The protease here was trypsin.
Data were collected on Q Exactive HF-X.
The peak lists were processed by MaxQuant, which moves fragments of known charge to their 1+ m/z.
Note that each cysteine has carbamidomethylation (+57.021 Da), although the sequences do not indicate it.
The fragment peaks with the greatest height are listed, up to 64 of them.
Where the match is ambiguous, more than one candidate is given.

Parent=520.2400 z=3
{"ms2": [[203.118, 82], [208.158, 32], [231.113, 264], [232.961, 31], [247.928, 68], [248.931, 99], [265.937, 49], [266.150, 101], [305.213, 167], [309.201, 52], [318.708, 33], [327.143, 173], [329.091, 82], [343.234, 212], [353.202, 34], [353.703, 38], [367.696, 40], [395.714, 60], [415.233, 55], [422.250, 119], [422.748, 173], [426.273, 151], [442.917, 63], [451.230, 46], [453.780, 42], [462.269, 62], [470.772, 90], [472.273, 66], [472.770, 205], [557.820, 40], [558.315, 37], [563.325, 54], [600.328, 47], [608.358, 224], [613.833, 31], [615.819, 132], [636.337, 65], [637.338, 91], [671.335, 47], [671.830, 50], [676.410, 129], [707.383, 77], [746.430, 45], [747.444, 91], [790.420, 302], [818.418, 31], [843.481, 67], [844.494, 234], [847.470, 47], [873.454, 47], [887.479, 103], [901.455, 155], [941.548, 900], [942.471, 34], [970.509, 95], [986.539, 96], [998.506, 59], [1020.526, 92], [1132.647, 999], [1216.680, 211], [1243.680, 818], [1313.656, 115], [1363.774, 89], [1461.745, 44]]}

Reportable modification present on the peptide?
Yes. What should be reported: phosphorylation on T2 and phosphorylation on T9.

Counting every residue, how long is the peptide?
12 amino acid residues.

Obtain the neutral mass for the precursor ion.
The calculation (m/z − 1.00728) × 3 returns 1557.698 Da.

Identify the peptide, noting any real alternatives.
FT(+79.97)PERNPIT(+79.97)PVK - very high, 99%

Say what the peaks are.
- 1132.65: y10-H3PO4
- 231.11: b2-H3PO4
- 343.23: y3
- 426.27: y4-H3PO4
- 615.82: y10++
- 1313.66: y11-H3PO4
- 637.34: y5
- 329.09: b2
- 707.38: internal PERNPI
- 453.78: y8-H3PO4++
- 367.70: y6++
- 318.71: y6-H3PO4++

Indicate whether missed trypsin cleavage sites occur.
1, after R5.

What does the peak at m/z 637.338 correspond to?
The peak at m/z 637.338 is assigned to y5, which represents the last 5 residues (ITPVK), charge 1+.

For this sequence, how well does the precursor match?
The calculated value is m/z 520.2404, and the resulting error is -0.8 ppm.

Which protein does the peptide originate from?
Transcription factor E2F7 (E2F7, Q96AV8), residues 60 to 71.